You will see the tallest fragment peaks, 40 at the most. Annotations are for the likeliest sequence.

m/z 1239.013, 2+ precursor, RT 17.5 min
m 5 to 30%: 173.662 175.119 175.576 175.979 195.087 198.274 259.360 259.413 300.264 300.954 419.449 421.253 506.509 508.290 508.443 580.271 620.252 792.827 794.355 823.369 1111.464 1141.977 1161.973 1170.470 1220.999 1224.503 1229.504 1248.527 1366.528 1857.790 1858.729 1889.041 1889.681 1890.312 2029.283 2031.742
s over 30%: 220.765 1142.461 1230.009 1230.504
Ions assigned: y1 (175.119), b2 (195.087), y6 (580.271), b7 (620.252), y8 (823.369), y12 (1111.464), y24 2+ (1141.977), y25-NH3 2+ (1161.973), y25 2+ (1170.470), b13 (1229.504), precursor-H2O 2+ (1230.009), precursor-NH3 2+ (1230.504), y13 (1248.527), b14 (1366.528), y19 (1857.790)
Peptide matches:
1. HGSGSGHSSSYGQHGSGSGWSSSSGR 90%
Chemical formula: C98H141N37O40
Matched intensity: 49%
Bond coverage: 8 of 25
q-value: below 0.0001
From protein: Hornerin (HRNR, Q86YZ3)
Organism: Homo sapiens
Observed mass: 2476.011 Da
Order not shown by the fragments: S3-H7, S8-Q13, G15-S18, G19-W20, S21-G25

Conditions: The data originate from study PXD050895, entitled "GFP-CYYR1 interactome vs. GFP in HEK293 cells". The sample originates from Homo sapiens. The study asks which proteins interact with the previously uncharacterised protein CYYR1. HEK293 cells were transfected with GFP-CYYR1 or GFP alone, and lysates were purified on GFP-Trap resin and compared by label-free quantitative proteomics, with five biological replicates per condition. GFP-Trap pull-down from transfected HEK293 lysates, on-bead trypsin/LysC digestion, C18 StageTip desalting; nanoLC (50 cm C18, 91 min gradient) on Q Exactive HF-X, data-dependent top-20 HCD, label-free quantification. Sample details: strain: HEK293; material: cell lysate; extract: GFP-Trap affinity pull-down. The sample was digested using trypsin. These are HCD spectra acquired on Q Exactive HF-X.